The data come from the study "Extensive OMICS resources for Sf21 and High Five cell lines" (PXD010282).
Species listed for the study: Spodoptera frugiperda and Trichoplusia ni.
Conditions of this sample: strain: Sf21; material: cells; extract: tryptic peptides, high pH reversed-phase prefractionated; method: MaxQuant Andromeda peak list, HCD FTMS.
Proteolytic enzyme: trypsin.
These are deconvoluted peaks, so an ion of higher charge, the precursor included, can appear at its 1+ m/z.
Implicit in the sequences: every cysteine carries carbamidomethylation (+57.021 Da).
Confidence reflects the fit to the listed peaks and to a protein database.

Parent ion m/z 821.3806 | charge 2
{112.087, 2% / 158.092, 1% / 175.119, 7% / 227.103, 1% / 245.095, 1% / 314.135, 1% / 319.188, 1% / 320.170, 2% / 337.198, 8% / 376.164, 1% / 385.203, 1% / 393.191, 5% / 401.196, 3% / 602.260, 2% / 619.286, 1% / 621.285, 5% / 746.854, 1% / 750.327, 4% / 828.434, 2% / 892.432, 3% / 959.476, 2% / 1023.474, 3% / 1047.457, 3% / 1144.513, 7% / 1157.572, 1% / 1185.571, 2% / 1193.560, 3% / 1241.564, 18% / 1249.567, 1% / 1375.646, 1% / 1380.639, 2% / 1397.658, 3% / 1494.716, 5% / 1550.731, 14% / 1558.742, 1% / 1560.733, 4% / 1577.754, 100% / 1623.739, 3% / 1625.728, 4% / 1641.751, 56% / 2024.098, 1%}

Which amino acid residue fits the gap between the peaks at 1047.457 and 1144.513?
The distance between the peaks is 97.056, which fits the residue mass of proline (P), 97.053.

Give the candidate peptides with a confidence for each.
M[+15.9949]PRPPPAEMPESMR
Est. probability: 99%

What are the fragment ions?
112.087 [imm R-NH3], 158.092 [y1-NH3], 175.119 [y1], 245.095 [b2], 314.135 [int PES], 337.198 [b3-CH4SO], 376.164 [y3-NH3], 393.191 [y3], 401.196 [b3], 602.260 [y5-NH3], 619.286 [y5], 621.285 [y11^2], 750.327 [y6], 828.434 [b8-CH4SO], 892.432 [b8], 959.476 [b9-CH4SO], 1023.474 [b9], 1047.457 [y9], 1144.513 [y10], 1185.571 [b11-CH4SO], 1241.564 [y11], 1249.567 [b11], 1380.639 [y12-NH3], 1397.658 [y12], 1494.716 [y13], 1641.751 [parent]